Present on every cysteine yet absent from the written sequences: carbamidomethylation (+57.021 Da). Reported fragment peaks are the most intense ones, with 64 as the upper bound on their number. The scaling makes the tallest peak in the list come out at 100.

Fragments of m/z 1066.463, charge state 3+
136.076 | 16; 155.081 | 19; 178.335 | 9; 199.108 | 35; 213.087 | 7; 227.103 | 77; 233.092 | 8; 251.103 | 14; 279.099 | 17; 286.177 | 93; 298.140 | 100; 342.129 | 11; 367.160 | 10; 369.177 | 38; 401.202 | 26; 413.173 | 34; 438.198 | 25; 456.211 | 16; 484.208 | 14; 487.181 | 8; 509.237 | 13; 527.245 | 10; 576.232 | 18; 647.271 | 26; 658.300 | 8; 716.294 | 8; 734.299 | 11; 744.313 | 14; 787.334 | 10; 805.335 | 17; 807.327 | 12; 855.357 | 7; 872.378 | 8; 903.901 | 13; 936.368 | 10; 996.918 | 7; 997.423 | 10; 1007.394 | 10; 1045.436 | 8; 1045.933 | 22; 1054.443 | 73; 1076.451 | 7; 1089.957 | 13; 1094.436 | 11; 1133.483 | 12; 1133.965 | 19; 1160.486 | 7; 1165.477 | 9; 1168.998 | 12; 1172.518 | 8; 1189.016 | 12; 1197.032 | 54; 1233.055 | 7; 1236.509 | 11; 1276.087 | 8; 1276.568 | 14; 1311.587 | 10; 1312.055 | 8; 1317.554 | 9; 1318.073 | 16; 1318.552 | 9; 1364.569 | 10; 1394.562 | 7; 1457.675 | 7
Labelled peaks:
286.177 y3
401.202 y4
658.300 y7
1457.675 y15
1076.451 y21^2
1197.032 y24^2
1311.587 y27^2
279.099 b2
576.232 b5
647.271 b6
734.299 b7
805.335 b8
487.181 b4-H2O
716.294 b7-H2O
787.334 b8-H2O
251.103 a2
298.140 PEA internal
342.129 DPE internal
369.177 PEAA internal
456.211 PEAAS internal
527.245 PEAASA internal
136.076 imm(Y)
Putative IDs:
1) YDPEAASAPGSGNPCHEASAAQKENAGEDPGL - highly likely, 90%
Bonds covered: 10 of 31
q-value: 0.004
Taxon: Homo sapiens
Observed mass: 3196.367 Da
Specificity: one end was not made by the enzyme
Order not fixed by the main ion series: Y1-D2, P3-A5, P9-S11, G12-E17, A18-N25, A26-E28, P30-L32

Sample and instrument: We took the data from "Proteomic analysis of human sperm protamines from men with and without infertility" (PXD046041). The sample is from Homo sapiens. Conditions of this sample: material: sperm; extract: acid-extracted protamines, gel bands of protamine 1 and 2. Enzyme: chymotrypsin. Recorded on Orbitrap Fusion Lumos.